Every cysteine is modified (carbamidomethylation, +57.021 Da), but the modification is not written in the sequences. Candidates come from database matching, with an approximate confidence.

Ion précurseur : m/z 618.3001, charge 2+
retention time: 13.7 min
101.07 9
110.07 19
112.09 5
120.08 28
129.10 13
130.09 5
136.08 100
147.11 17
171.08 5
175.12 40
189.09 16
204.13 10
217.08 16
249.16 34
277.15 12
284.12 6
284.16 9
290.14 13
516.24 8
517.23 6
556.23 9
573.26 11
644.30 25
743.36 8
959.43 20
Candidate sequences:
* YLSEVAGPEDR, confident
Modified residues: none; Mass error: +2.2 ppm; Share of listed intensity explained: 73%; Cleavages seen: 7 of 10; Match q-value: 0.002; Neutral mass: 1234.586 Da; Residues whose order the peaks leave open: Y1-L2, S3-E4, P8-E9
Peak assignments:
- Imm-R-NH3, 112.09
- Imm-Y, 136.08
- y(1), 175.12
- SE-CO internal, 189.09
- SE internal, 217.08
- a(2), 249.16
- b(2), 277.15
- GPE internal, 284.12
- y(2), 290.14
- y(4), 516.24
- y(5)-NH3, 556.23
- y(5), 573.26
- y(6), 644.30
- y(7), 743.36
- y(9), 959.43

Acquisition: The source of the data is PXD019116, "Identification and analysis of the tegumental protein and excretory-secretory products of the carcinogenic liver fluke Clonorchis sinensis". Species listed for the study: Rattus norvegicus and Clonorchis sinensis. Proteins in urea lysis buffer were acetone precipitated, reduced, alkylated and trypsin digested, then desalted on Strata X SPE. NanoLC (EASY-nLC 1000, C18) coupled to an LTQ Orbitrap Elite, data-dependent top-20 HCD. Sample details: time: adult stage. Peptides were generated by digestion with trypsin. Instrument used: LTQ Orbitrap Elite.